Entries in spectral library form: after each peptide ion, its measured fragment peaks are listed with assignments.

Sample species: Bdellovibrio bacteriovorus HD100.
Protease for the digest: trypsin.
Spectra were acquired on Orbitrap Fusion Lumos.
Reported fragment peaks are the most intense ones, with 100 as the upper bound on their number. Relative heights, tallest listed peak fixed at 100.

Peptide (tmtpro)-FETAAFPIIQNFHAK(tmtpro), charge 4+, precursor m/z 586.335
2342.579,1%
1566.785,1%
1483.390,1%
1216.688,4%
1214.680,4%
1211.668,7%
1210.671,3%
1199.671,1%
1194.636,1%
1193.659,1%
1161.671,3% y7
1155.867,1%
1059.552,1%
1048.585,6% y6
1031.560,4% y6-NH3
1030.569,2%
1006.560,2%
1004.542,2%
1001.535,3%
971.512,10% b6
947.547,7%
946.545,4%
943.520,6% a6
922.459,20%
920.525,17% y5
904.449,12%
850.455,7%
835.427,10%
834.468,8%
833.470,4%
824.446,100% b5
823.447,4%
807.484,4%
806.491,14% y4
796.451,10% a5
759.941,5% y10^2
753.409,88% b4
752.412,4%
735.397,12% b4-H2O
725.413,12% a4
722.346,14%
713.399,6% int PIIQNF
709.381,5%
686.405,64% y9^2
682.372,49% b3
664.361,42% b3-H2O
659.415,46% y3
637.879,21% y8^2
591.304,10%
581.333,68%
524.796,14% y6^2
522.356,63% y2
516.284,18% y6-NH3^2
515.792,10%
460.766,12% y5^2
457.939,16% y9^3
452.285,27% b1
451.319,46% y1
450.318,4%
424.287,6% a1
388.287,6%
368.203,22%
356.193,7% int IQN
354.206,5%
332.684,20%
330.211,14% y3^2
324.227,7% int PII
305.214,10% intact tag
251.150,3%
245.128,4% int FP
243.108,4% int QN
242.149,6% int IQ
230.170,5%
226.822,20%
225.098,2%
217.133,3% int FP-CO
211.144,23% int PI
183.149,30% int PI-CO
120.080,86% immonium F
110.071,26% immonium H
Assignment confidence: very high

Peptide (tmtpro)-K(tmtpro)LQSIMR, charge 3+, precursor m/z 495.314
1203.677,3%
1201.680,4%
1197.666,23%
1192.654,13%
1175.690,10%
1173.687,33%
1169.674,75%
1163.652,54%
1161.654,41%
1099.642,2%
1097.641,4%
1092.617,3%
1090.618,3%
1087.877,2%
908.566,2%
821.530,1%
747.415,9% y6
745.456,1%
745.359,2%
677.898,8%
676.897,7%
663.903,100%
662.398,99%
661.898,63%
653.886,8%
589.892,9% b5^2
580.391,2%
575.890,8%
566.889,2%
533.349,30% b4^2
532.847,3%
524.342,7% b4-H2O^2
519.350,4%
506.274,5% y4
489.833,12% b3^2
451.320,3%
440.284,2%
434.319,2%
425.803,10% b2^2
419.242,2% y3
388.287,3%
369.261,8% b1^2
349.897,2%
344.683,2%
326.892,1%
323.224,2%
306.160,2% y2
305.213,3% intact tag
289.133,5% y2-NH3
252.128,1%
233.180,2%
232.177,2%
230.171,6%
228.667,1%
226.829,13%
226.813,9%
200.881,1%
175.119,23% y1
Assignment confidence: very high

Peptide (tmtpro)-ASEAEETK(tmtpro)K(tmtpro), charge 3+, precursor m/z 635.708
1623.891,2%
1618.855,4%
1613.842,5%
1596.868,12%
1594.873,31%
1590.859,26%
1584.839,35%
1582.840,22%
1565.828,5%
1494.781,1%
1447.766,1%
1445.798,2%
1444.784,2%
1439.764,4%
1374.754,2%
1372.745,2%
1369.729,4%
1368.731,2%
1350.677,1%
1313.790,2% y6
1299.688,1%
1294.654,2%
1287.709,1%
1280.650,1%
1276.632,1%
1242.752,2% y5
1158.677,3%
1156.680,1%
1155.860,1%
1153.659,3%
1152.647,2%
1113.712,2% y4
1082.627,3%
1081.613,1%
1039.518,1%
1022.500,4% b7
984.667,3% y3
958.600,1%
953.577,3%
921.447,8% b6
875.499,70%
874.495,59%
872.991,100%
872.491,59%
838.477,12%
800.955,12%
792.404,8% b5
765.438,8% y8^2
736.906,6%
728.504,2%
727.901,6% b8^2
723.484,2%
721.921,3% y7^2
713.906,2%
663.364,5% b4
657.398,7% y6^2
629.701,8% prec-H2O^3
621.880,2% y5^2
592.325,9% b3
574.316,2% b3-H2O
564.331,2% a3
557.359,6% y4^2
552.366,2%
492.839,4% y3^2
463.283,5% b2
451.319,16% y1
442.311,1% y2^2
413.809,1%
388.288,4%
376.251,13% b1
348.257,4% a1
305.214,11% intact tag
233.179,7%
232.176,4%
230.170,12%
226.822,18%
Assignment confidence: very high

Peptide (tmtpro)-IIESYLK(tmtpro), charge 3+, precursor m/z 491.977
910.520,7% b5
892.509,7% b5-H2O
882.524,6% a5
864.514,2%
814.498,3% y4
751.397,2%
747.456,40% b4
746.456,2%
729.445,40% b4-H2O
728.442,2%
727.466,4% y3
723.354,1%
719.460,5% a4
660.424,37% b3
659.421,2%
649.884,1%
632.428,4% a3
607.337,1%
564.403,48% y2
563.400,2%
537.301,2%
531.382,35% b2
530.378,2%
519.291,1%
503.387,2% a2
461.303,1%
451.319,100% y1
450.316,5%
436.253,2%
432.760,2%
418.298,54% b1
417.294,3%
390.303,12% a1
390.210,2%
388.288,3%
365.227,2%
312.155,2%
305.214,8% intact tag
282.705,2% y2^2
251.102,2% int SY
249.159,3%
233.180,2%
232.176,1%
230.170,4%
226.822,9%
223.107,9% int SY-CO
136.075,57% immonium Y
Assignment confidence: very high

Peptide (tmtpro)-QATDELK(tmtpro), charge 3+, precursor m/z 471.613
952.134,3%
849.424,21% b5
821.429,8% a5
808.473,4% y4
745.413,4%
720.384,32% b4
693.447,6% y3
688.830,3%
629.321,3%
625.884,3%
606.345,3%
605.356,9% b3
594.491,3%
587.345,6% b3-H2O
577.360,4% a3
564.403,26% y2
520.343,3%
504.310,29% b2
489.256,9%
451.319,100% y1
433.272,49% b1
425.190,6%
418.219,6%
405.277,7% a1
393.842,3%
388.287,4%
383.203,4%
322.242,5%
305.215,8% intact tag
303.181,3%
294.177,6%
290.931,3%
280.179,5%
245.077,9% int DE
232.176,3%
230.169,4%
226.826,58%
226.810,13%
217.140,3%
217.082,7% int TD
Assignment confidence: very high

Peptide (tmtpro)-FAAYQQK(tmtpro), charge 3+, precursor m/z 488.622
1337.047,1%
1271.745,5%
1269.732,3%
1267.720,2%
1265.716,2%
1023.581,2%
924.506,2% y5-NH3
885.479,1% b5
863.437,2%
845.428,5%
835.451,1%
818.439,1%
792.460,12%
774.448,4%
762.392,2%
757.419,15% b4
745.281,3%
735.438,5%
729.425,6% a4
713.932,13%
707.435,5% y3
692.423,4%
690.409,15% y3-NH3
689.421,2% y3-H2O
673.385,4%
655.348,2%
635.403,2%
634.391,10%
633.833,1%
633.388,1%
594.356,100% b3
593.354,4%
590.345,7%
579.378,23% y2
566.360,11% a3
562.350,17% y2-NH3
523.319,60% b2
503.350,20%
495.324,4% a2
491.278,4%
452.282,22% b1
451.319,44% y1
424.287,6% a1
418.994,10%
404.282,12%
400.984,5%
388.288,5%
376.288,4%
359.219,4%
345.216,9%
337.195,5%
336.703,2%
328.190,2%
323.225,4%
308.193,2%
305.214,13% intact tag
292.128,4% int YQ
281.679,2% y2-NH3^2
281.187,4%
256.092,3%
240.098,3%
232.176,2%
230.170,6%
226.822,14%
207.113,2%
136.075,54% immonium Y
Assignment confidence: very high